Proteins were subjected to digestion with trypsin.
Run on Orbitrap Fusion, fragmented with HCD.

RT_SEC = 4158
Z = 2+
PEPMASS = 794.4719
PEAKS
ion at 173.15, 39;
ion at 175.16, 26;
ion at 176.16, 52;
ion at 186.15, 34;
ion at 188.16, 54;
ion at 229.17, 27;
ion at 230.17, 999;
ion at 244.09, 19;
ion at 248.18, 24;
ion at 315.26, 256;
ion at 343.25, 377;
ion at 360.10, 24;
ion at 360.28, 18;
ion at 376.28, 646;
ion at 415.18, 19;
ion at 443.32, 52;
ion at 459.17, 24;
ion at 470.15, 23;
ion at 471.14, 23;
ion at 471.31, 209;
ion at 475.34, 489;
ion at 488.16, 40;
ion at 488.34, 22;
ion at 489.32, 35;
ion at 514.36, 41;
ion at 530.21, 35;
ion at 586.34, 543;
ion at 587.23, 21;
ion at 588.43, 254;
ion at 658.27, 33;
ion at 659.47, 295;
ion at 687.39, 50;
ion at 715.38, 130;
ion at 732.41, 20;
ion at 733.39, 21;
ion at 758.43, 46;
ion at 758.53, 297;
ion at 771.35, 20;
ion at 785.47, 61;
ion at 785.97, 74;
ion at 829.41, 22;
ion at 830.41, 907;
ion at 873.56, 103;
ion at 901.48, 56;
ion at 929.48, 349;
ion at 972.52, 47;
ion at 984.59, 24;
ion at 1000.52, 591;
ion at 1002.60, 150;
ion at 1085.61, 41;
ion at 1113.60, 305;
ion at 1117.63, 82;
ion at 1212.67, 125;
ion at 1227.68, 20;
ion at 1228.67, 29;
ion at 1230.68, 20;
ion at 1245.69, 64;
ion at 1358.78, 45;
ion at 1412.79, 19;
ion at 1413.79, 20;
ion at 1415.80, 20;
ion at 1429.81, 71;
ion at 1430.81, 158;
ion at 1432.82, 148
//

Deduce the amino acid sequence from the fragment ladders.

Precursor neutral mass is 1586.929 Da (m/z 794.4719, charge state 2+).

With water plus a proton (19.018) as the starting point, the y ladder from the C-terminus reads:
y1 376.28: +357.26 = K(+229.16)
y2 475.34: +99.06 = V
y3 588.43: +113.09 = L/I
y4 659.47: +71.04 = A
y5 758.53: +99.06 = V
y6 873.56: +115.03 = D
y7 1002.60: +129.04 = E
y8 1117.63: +115.03 = D
y9 1245.69: +128.06 = Q
Remainder from the last y ion to MH+: 342.25 = L/I with the terminal +229.16

b series, reading in from the N-terminus, initial value a proton (1.007):
b1 343.25: +342.24 = L/I with the terminal +229.16
b2 471.31: +128.06 = Q
b3 586.34: +115.03 = D
b4 715.38: +129.04 = E
b5 830.41: +115.03 = D
b6 929.48: +99.07 = V
b7 1000.52: +71.04 = A
b8 1113.60: +113.08 = L/I
b9 1212.67: +99.07 = V
Last b ion to MH+ minus water: 357.26 = K(+229.16)

The peptide comes out as [+229.1629]-LQDEDVAIVK[+229.1629], calculated mass 1586.929 Da. The ladders do not distinguish L from I.

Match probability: 0.99
Interpreted peaks: 376.28 = y1, 475.34 = y2, 588.43 = y3, 659.47 = y4, 758.53 = y5, 873.56 = y6, 1002.60 = y7, 1117.63 = y8, 1245.69 = y9, 343.25 = b1, 471.31 = b2, 586.34 = b3, 715.38 = b4, 830.41 = b5, 929.48 = b6, 1000.52 = b7, 1113.60 = b8, 1212.67 = b9, 984.59 = y7-18, 1227.68 = y9-18, 1228.67 = y9-17, 315.26 = a1, 443.32 = a2, 687.39 = a4, 901.48 = a6, 972.52 = a7, 1085.61 = a8, 785.47 = prec-18^2+, 785.97 = prec-17^2+, 244.09 = internal QD, 360.10 = internal DED, 415.18 = internal EDVA, 459.17 = internal DEDV, 488.16 = internal QDED, 230.17 = cleaved tag